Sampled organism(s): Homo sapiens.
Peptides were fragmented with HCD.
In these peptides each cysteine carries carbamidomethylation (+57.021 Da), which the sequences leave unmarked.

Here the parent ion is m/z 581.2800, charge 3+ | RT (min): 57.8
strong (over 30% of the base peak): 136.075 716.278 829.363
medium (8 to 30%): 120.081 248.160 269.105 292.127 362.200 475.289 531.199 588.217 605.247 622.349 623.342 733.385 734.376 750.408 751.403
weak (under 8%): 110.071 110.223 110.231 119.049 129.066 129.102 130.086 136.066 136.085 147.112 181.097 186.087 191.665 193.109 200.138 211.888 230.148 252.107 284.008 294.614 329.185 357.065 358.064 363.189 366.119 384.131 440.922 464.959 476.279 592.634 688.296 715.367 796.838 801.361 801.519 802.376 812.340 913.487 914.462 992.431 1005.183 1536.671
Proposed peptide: HMDFGQLYQFLNTK
Confidence in the match: very strong
Competing matches: none
Chemical formula: C80H116N20O22S | Calculated mass: 1740.8294 Da | Error: -6.4 ppm | Explained intensity: 70% | Backbone bonds with an ion: 12 of 13 | Source protein: RWD domain-containing protein 2B (RWDD2B, P57060) | Protein positions: 291-304 | Species: Homo sapiens
Peak labels: 110.071 -> immonium H | 120.081 -> immonium F | 129.102 -> y1-18 | 130.086 -> y1-17 | 136.075 -> immonium Y | 147.112 -> y1 | 186.087 -> int(GQ) | 230.148 -> y2-18 | 248.160 -> y2 | 269.105 -> b2 | 292.127 -> int(YQ) | 294.614 -> b5(2+) | 362.200 -> y3 | 366.119 -> b3-18 | 384.131 -> b3 | 475.289 -> y4 | 531.199 -> b4 | 588.217 -> b5 | 622.349 -> y5 | 716.278 -> b6 | 733.385 -> y6-17 | 750.408 -> y6 | 801.361 -> a7 | 812.340 -> b7-17 | 829.363 -> b7 | 992.431 -> b8